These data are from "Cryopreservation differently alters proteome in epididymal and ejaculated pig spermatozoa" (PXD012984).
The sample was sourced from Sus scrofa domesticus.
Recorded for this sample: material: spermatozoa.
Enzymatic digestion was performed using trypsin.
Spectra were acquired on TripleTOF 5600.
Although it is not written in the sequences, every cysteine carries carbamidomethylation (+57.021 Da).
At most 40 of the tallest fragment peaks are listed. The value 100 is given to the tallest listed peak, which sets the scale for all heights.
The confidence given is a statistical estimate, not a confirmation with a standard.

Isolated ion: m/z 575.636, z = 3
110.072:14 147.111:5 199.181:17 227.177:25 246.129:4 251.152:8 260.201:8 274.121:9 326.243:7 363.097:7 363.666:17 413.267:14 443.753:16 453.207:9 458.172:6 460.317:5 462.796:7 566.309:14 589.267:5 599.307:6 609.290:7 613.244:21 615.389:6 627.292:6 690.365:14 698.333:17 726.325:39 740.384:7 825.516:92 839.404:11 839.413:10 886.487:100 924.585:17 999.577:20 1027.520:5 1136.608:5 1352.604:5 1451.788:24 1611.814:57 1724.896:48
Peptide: ICDSLHLPVDDSLIK, probability 99%
Molecular formula: C75H125N19O25S
Explained intensity: 69%
Bonds covered: 10 of 14
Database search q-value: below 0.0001
Observed mass: 1723.886 Da
Order taken from the database: D3-L5, P8-V9
Fragment assignments: immonium H (110.072) | y(1) (147.111) | internal LI-CO (199.181) | internal LI (227.177) | a(2) (246.129) | internal LH (251.152) | y(2) (260.201) | b(2) (274.121) | internal CDS (363.097) | b(6)++ (363.666) | y(8)++ (443.753) | internal DSLH (453.207) | b(4)-H2O (458.172) | y(4) (460.317) | b(5) (589.267) | y(6) (690.365) | a(6) (698.333) | b(6) (726.325) | b(7) (839.404) | y(8) (886.487) | y(9) (999.577) | b(12) (1352.604) | y(13) (1451.788) | y(14) (1611.814) | precursor (1724.896)